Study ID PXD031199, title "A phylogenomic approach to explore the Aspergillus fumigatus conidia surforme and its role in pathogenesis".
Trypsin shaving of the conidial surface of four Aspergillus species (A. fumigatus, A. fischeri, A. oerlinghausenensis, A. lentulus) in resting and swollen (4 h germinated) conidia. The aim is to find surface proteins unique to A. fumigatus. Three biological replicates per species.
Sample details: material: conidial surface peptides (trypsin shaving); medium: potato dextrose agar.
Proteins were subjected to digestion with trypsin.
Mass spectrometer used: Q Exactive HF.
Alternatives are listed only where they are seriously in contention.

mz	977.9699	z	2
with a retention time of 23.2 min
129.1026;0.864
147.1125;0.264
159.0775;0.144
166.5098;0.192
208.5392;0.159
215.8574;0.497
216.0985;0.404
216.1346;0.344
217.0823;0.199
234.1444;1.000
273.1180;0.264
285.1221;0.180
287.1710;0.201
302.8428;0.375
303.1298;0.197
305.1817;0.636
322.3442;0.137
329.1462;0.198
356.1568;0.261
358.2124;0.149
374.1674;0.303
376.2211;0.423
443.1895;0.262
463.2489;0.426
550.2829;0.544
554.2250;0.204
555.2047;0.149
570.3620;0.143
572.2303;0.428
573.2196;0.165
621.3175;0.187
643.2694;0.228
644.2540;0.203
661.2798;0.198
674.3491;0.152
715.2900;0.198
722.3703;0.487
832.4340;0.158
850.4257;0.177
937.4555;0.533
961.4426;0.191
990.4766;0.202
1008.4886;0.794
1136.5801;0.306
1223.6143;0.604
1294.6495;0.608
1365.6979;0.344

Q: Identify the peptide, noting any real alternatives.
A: ASNTSEAASKASQTASSAASK 0.99

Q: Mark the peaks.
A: 147.1125 (y1), 234.1444 (y2), 305.1817 (y3), 376.2211 (y4), 463.2489 (y5), 550.2829 (y6), 621.3175 (y7), 722.3703 (y8), 850.4257 (y9), 937.4555 (y10), 1008.4886 (y11), 1136.5801 (y12), 1223.6143 (y13), 1294.6495 (y14), 1365.6979 (y15), 159.0775 (b2), 273.1180 (b3), 374.1674 (b4), 661.2798 (b7), 129.1026 (y1-H2O), 216.1346 (y2-H2O), 287.1710 (y3-H2O), 358.2124 (y4-H2O), 990.4766 (y11-H2O), 674.3491 (y15-H2O++), 356.1568 (b4-H2O), 443.1895 (b5-H2O), 572.2303 (b6-H2O), 573.2196 (b6-NH3), 643.2694 (b7-H2O), 644.2540 (b7-NH3), 715.2900 (b8-NH3), 216.0985 (int(NT)), 217.0823 (int(SE)), 303.1298 (int(SNT))